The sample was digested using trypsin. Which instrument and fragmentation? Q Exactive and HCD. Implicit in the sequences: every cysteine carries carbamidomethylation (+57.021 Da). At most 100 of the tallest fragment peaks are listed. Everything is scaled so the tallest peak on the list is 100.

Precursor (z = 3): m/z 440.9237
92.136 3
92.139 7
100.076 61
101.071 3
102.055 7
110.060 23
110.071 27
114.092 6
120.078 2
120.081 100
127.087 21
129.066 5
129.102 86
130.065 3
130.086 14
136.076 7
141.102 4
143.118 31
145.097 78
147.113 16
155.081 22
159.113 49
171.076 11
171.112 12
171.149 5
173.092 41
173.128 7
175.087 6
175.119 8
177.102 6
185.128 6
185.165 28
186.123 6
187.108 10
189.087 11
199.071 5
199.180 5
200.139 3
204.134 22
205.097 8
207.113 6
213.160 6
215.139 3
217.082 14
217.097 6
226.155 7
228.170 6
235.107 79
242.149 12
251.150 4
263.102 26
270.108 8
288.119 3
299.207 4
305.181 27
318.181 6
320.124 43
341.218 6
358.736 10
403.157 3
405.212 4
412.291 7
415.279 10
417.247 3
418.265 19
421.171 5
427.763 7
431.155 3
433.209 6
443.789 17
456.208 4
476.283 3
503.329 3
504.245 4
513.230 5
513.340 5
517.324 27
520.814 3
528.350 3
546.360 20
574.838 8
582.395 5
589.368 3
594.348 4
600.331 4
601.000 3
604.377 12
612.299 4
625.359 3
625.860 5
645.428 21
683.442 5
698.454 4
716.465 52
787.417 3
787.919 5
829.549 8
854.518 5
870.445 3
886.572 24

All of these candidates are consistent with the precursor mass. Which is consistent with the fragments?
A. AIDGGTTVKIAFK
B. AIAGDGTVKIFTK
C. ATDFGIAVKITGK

Answer: C
Matched b and y ions by option: 3 for A, 3 for B and 17 for C.

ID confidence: 0.99
What each peak is:
imm(F): 120.081
y1-H2O: 129.102
y1-NH3: 130.086
int. GI-CO: 143.118
a2: 145.097
y1: 147.113
b2-H2O: 155.081
int. GI: 171.112
b2: 173.092
int. FG-CO: 177.102
int. IA: 185.128
y2-H2O: 186.123
y2-NH3: 187.108
int. TD-CO: 189.087
int. TD-H2O: 199.071
y2: 204.134
int. FG: 205.097
int. IT: 215.139
int. TD: 217.082
int. VK: 228.170
int. DF-CO: 235.107
int. GIA: 242.149
int. DF: 263.102
b3-H2O: 270.108
b3: 288.119
int. AVK: 299.207
y3: 305.181
int. FGI: 318.181
int. DFG: 320.124
int. GIAV: 341.218
y7^2: 358.736
int. IAVK: 412.291
y8^2: 415.279
y4: 418.265
int. TDFG: 421.171
int. DFGI: 433.209
y9^2: 443.789
y10^2: 517.324
y5-H2O: 528.350
y5: 546.360
y11^2: 574.838
y12^2: 625.359
y12^2 13C: 625.860
y6: 645.428
y7-H2O: 698.454
y7: 716.465
y8: 829.549
y9: 886.572